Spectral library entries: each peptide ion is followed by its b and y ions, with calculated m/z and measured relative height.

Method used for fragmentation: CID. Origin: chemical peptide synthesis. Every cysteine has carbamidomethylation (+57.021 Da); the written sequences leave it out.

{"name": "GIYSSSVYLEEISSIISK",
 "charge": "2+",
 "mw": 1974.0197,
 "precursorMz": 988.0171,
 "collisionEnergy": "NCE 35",
 "mz": [334.1761, 347.2289, 421.2082, 460.3130, 503.2768, 508.2402, 547.3450, 595.2722, 634.3770, 641.3505, 694.3406, 734.4007, 747.4611, 777.9167, 821.4327, 857.4039, 876.5037, 902.9644, 970.4880, 1005.5463, 1099.5306, 1118.6304, 1228.5732, 1281.6936, 1341.6572, 1380.7621, 1428.6893, 1467.7941, 1515.7213, 1554.8262, 1628.8054, 1641.8582, 1741.8894, 1804.9215, 1828.9215],
 "intensity": [1, 17, 2, 11, 1, 2, 43, 1, 44, 4, 9, 1, 19, 1, 7, 10, 34, 16, 48, 42, 12, 38, 12, 100, 29, 12, 31, 10, 5, 5, 5, 5, 18, 1, 3],
 "label": ["b3", "y3", "b4", "y4", "y9^2", "b5", "y5", "b6", "y6", "y11^2", "b7", "y13^2", "y7", "y14^2", "y15^2", "b8", "y8", "y16^2", "b9", "y9", "b10", "y10", "b11", "y11", "b12", "y12", "b13", "y13", "b14", "y14", "b15", "y15", "b16", "y16", "b17"]}

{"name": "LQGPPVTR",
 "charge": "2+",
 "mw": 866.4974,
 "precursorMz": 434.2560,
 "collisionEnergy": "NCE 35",
 "mz": [175.1190, 242.1499, 276.1666, 285.1739, 299.1714, 313.6847, 375.2350, 377.7140, 396.2242, 472.2878, 493.2769, 569.3406, 592.3453, 626.3621, 693.3930, 754.4206],
 "intensity": [1, 34, 1, 3, 6, 1, 1, 6, 1, 1, 1, 9, 1, 100, 1, 1],
 "label": ["y1", "b2", "y2", "y5^2", "b3", "y6^2", "y3", "y7^2", "b4", "y4", "b5", "y5", "b6", "y6", "b7", "y7"]}

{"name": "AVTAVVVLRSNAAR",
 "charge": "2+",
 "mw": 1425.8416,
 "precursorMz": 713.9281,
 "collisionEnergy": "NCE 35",
 "mz": [246.1561, 272.1605, 317.1932, 343.1976, 394.2303, 431.2361, 442.2660, 443.7645, 455.2976, 493.2987, 518.2681, 541.3344, 578.3515, 591.3537, 628.8753, 640.4028, 674.3693, 678.4095, 753.4869, 787.4533, 886.5217, 909.5880, 985.5901, 996.6201, 1084.6586, 1110.6630, 1155.6957, 1181.7001, 1252.7372, 1256.7433],
 "intensity": [4, 30, 7, 37, 3, 10, 49, 11, 3, 10, 71, 36, 21, 8, 28, 25, 14, 18, 13, 13, 10, 29, 13, 7, 7, 15, 5, 22, 100, 1],
 "label": ["y2", "b3", "y3", "b4", "y7^2", "y4", "b5", "y8^2", "b9^2", "y9^2", "y5", "b6", "y11^2", "b12^2", "y12^2", "b7", "y6", "y13^2", "b8", "y7", "y8", "b9", "y9", "b10", "y10", "b11", "y11", "b12", "b13", "y12"]}

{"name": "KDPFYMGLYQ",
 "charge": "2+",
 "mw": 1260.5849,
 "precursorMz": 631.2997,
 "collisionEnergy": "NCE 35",
 "mz": [244.1292, 310.1397, 326.1605, 341.1819, 420.1915, 423.2238, 476.7335, 480.2453, 488.2504, 558.2651, 611.2858, 651.3137, 774.3491, 782.3542, 839.3756, 921.4175, 952.4597, 1018.4703, 1115.5231, 1133.4972],
 "intensity": [56, 1, 1, 2, 5, 1, 4, 1, 3, 34, 4, 1, 2, 1, 5, 1, 1, 100, 29, 18],
 "label": ["b2", "y2", "b5^2", "b3", "b7^2", "y3", "b8^2", "y4", "b4", "b9^2", "y5", "b5", "y6", "b6", "b7", "y7", "b8", "y8", "b9", "y9"]}